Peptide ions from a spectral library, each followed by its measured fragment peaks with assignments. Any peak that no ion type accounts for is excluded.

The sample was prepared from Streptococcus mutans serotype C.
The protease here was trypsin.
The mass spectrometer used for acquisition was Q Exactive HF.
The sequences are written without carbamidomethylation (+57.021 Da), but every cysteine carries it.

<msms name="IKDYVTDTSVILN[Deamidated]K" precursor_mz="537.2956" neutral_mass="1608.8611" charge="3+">
<mz>973.514 890.476 872.483 775.454 674.410 587.375 488.307 378.167 375.223 262.139 244.130 242.187 147.113 136.076 130.087 129.102</mz>
<abundance>6 8 49 15 28 24 37 5 31 33 5 5 25 63 16 100</abundance>
<assignment>"y9-H2O" "y8" "y8-H2O" "y7" "y6" "y5" "y4" "int. DYV" "y3" "y2" "y2-H2O" "b2" "y1" "imm. Y" "y1-NH3" "y1-H2O"</assignment>
</msms>
Est. probability: 99%